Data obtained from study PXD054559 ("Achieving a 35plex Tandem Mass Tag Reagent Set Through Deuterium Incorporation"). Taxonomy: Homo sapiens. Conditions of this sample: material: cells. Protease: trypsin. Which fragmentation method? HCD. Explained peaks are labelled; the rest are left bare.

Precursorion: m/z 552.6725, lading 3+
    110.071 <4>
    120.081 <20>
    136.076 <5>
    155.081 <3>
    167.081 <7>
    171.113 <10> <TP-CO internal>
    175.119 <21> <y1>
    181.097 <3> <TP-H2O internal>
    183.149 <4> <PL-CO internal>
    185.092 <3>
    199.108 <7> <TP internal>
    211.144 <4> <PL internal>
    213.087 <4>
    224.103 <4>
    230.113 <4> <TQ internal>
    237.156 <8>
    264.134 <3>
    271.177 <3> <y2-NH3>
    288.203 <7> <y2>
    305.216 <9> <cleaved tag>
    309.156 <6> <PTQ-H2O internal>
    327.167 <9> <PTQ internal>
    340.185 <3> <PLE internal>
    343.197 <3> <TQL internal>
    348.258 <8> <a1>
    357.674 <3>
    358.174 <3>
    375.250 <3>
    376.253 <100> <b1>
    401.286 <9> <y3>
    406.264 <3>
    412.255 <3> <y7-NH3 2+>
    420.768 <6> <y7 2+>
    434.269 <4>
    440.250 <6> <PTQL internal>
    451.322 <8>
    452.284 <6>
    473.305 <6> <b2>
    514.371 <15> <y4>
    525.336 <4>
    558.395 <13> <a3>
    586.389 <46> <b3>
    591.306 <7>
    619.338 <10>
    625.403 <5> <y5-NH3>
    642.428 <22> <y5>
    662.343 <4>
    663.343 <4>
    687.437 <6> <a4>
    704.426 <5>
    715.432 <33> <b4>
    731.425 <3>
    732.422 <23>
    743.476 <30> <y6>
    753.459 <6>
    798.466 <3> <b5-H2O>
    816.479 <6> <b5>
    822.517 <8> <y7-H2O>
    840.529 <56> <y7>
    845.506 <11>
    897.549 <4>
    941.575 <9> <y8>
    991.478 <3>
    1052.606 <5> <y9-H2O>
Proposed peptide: [+304.2071]-APLETPTQLLLR
Probability correct: 99%
Modifications: a TMTpro tag on the N-terminus
Molecular formula: C69[13C]7H131N17[15N]2O21
Calculated monoisotopic mass: 1654.9942 Da
Mass error: +0.9 ppm
Share of listed intensity explained: 74%
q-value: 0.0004
From protein: Pleckstrin homology domain-containing family H member 3 (PLEKHH3, Q7Z736)
Protein positions: 202-213
Species: Homo sapiens
Measured neutral mass: 1654.996 Da
Stretches of unproven order: none